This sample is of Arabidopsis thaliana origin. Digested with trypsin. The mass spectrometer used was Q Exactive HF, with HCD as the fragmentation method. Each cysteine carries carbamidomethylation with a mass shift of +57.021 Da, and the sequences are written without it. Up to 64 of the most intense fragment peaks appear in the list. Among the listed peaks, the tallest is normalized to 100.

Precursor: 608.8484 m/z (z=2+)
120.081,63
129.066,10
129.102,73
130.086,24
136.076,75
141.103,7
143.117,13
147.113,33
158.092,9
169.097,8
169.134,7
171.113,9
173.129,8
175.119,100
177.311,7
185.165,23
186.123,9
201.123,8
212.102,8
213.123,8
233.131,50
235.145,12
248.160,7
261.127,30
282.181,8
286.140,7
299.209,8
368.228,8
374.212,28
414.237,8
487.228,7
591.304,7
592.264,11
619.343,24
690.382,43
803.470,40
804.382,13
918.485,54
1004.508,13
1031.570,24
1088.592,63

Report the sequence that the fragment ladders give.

The 2+ precursor ion, m/z 608.8484, has neutral mass 1215.682 Da.

y ladder from the C-terminus, baseline water + proton = 19.018:
y1 175.119: +156.101 = R
y? 619.343: +444.224 = a stretch that the mass alone does not identify
y? 690.382: +71.039 = A
y? 803.470: +113.088 = L/I
y? 918.485: +115.015 = D
y? 1031.570: +113.085 = L/I
y? 1088.592: +57.022 = G
Whole peptide (MH+) minus the last y ion: 128.10 = K

Reading from the N-terminal end, the b series starts at a proton (1.007):
b2 186.123: +185.116 = tentatively G + K, order unknown
b3 299.209: +113.086 = L/I
b4 414.237: +115.028 = D

These singly charged ions give only part of the sequence: KGLDLA[444.224]R. Read L as L or I.

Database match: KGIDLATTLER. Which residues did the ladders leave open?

TTLE accounts for the 444.224 gap (calc. 444.222).
The whole peptide comes to 1215.682 Da, against 1215.682 measured.

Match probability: 99%
Fragment ions:
* 175.119 = y1
* 1088.592 = y10
* 918.485 = y8
* 690.382 = y6
* 803.470 = y7
* 1031.570 = y9
* 619.343 = y5
* 143.117 = internal GI-CO
* 171.113 = internal GI
* 158.092 = y1-NH3
* 186.123 = b2
* 414.237 = b4
* 299.209 = b3
* 169.097 = b2-NH3
* 282.181 = b3-NH3
* 286.140 = internal GID